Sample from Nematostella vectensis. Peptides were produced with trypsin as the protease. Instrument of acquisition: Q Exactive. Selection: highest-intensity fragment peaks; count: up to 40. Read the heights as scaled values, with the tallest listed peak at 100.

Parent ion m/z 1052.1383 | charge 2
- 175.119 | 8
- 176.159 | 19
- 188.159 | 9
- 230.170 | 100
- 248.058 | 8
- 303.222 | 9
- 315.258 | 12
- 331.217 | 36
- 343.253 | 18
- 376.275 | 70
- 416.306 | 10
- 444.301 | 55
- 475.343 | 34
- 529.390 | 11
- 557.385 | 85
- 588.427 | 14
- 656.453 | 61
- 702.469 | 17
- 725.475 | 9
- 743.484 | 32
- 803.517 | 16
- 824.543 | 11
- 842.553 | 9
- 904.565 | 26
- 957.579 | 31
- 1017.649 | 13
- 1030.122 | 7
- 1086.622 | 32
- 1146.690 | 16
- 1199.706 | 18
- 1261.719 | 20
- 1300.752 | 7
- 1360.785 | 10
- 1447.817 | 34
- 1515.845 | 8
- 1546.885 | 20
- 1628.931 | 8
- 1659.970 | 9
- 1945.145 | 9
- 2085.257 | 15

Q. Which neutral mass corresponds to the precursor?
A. The neutral mass is 2102.262 Da, from (m/z − 1.00728) × 2.

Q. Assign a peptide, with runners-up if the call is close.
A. [+229.1629]-TLLVSVDEITTNIVK[+229.1629] [99%]

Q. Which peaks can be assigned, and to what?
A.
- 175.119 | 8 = ?
- 176.159 | 19 = ?
- 188.159 | 9 = ?
- 230.170 | 100 = tag ion
- 248.058 | 8 = ?
- 303.222 | 9 = a1
- 315.258 | 12 = ?
- 331.217 | 36 = b1
- 343.253 | 18 = ?
- 376.275 | 70 = y1
- 416.306 | 10 = a2
- 444.301 | 55 = b2
- 475.343 | 34 = y2
- 529.390 | 11 = a3
- 557.385 | 85 = b3
- 588.427 | 14 = y3
- 656.453 | 61 = b4
- 702.469 | 17 = y4
- 725.475 | 9 = b5-H2O
- 743.484 | 32 = b5
- 803.517 | 16 = y5
- 824.543 | 11 = b6-H2O
- 842.553 | 9 = b6
- 904.565 | 26 = y6
- 957.579 | 31 = b7
- 1017.649 | 13 = y7
- 1030.122 | 7 = ?
- 1086.622 | 32 = b8
- 1146.690 | 16 = y8
- 1199.706 | 18 = b9
- 1261.719 | 20 = y9
- 1300.752 | 7 = b10
- 1360.785 | 10 = y10
- 1447.817 | 34 = y11
- 1515.845 | 8 = b12
- 1546.885 | 20 = y12
- 1628.931 | 8 = b13
- 1659.970 | 9 = y13
- 1945.145 | 9 = ?
- 2085.257 | 15 = ?

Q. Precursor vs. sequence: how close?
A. theoretical_mz=1052.1375; error=+0.8 ppm.

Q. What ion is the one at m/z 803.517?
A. m/z: 803.517 | Ion: y5 | Description: the last 5 residues (TNIVK), charge 1+